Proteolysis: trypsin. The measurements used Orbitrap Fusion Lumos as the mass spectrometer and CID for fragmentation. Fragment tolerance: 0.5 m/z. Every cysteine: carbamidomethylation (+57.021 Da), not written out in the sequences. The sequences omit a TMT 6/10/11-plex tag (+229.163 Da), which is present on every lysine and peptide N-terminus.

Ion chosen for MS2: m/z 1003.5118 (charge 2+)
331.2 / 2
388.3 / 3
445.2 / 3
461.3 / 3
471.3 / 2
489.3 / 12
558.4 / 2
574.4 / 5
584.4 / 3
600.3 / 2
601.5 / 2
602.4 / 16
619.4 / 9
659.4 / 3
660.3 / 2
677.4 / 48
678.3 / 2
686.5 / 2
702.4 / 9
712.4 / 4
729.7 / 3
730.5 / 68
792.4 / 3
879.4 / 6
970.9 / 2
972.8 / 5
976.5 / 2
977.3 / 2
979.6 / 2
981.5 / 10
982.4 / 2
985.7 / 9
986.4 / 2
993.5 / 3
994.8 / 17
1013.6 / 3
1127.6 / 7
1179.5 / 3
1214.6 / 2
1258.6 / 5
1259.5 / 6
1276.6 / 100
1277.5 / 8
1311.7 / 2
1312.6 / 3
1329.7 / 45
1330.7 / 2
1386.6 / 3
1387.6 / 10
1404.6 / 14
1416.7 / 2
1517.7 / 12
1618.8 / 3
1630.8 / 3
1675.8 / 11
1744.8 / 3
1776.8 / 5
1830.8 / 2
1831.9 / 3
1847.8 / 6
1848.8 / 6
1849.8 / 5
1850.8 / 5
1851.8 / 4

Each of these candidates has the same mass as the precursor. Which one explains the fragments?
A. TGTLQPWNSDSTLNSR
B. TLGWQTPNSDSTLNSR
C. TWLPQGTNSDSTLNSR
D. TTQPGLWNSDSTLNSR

Choose A, TGTLQPWNSDSTLNSR.

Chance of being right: 99%
Peaks accounted for: 331.2 b1, 388.3 b2, 461.3 a3, 489.3 y4 or b3, 574.4 a4, 584.4 b4-H2O, 602.4 b4, 659.4 y6-H2O, 677.4 y6, 678.3 y6 isotope, 702.4 a5, 712.4 b5-H2O, 730.5 b5, 792.4 y7, 879.4 y8, 976.5 y9-NH3, 993.5 y9, 994.8 prec-H2O^2+, 1013.6 b7, 1127.6 b8, 1179.5 y10, 1214.6 b9, 1258.6 y11-H2O, 1259.5 y11-NH3, 1276.6 y11, 1277.5 y11 isotope, 1311.7 b10-H2O, 1312.6 b10-NH3, 1329.7 b10, 1330.7 b10 isotope, 1386.6 y12-H2O, 1387.6 y12-NH3, 1404.6 y12, 1416.7 b11, 1517.7 y13 or b12, 1618.8 y14, 1630.8 b13, 1675.8 y15, 1744.8 b14, 1831.9 b15